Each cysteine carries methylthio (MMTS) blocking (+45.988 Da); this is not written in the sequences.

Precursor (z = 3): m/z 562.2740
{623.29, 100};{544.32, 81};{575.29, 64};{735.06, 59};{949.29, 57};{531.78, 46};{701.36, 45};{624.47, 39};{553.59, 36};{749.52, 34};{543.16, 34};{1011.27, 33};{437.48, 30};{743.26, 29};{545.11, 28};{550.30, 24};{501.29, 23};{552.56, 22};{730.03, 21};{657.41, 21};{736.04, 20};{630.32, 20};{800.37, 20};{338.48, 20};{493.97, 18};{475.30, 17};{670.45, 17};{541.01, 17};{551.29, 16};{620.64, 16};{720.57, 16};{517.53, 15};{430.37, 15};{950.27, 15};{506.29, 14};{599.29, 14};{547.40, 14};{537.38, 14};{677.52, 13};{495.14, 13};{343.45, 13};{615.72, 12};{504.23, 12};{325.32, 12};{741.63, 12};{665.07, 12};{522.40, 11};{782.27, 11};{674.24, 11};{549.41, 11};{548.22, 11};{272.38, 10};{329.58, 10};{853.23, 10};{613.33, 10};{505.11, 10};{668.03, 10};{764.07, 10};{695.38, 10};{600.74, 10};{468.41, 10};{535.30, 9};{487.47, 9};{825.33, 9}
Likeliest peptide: LISMQM[Oxidation]GGDLGEVYR
Match confidence: 80%
Not ruled out: LISM[Oxidation]QMGGDLGEVYR - 20%
The site of the modification is ambiguous.
Neutral mass: 1683.800 Da
Assignments (first sequence): y3 = 437.48 | y5 = 623.29 | y13²⁺ = 730.03 | b9 = 949.29 | b9²⁺ = 475.30 | b10²⁺ = 531.78 | b13²⁺ = 674.24 | y5 iso1 = 624.47 | b9 iso1 = 950.27

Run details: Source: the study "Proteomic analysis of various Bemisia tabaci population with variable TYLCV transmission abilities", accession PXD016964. Sample: Bemisia tabaci. Sample conditions: material: whole adult insects; medium: cotton seedlings. Digest: trypsin. Spectra were acquired on LTQ Orbitrap Velos. The fragment scans are low resolution (about ±0.5 m/z).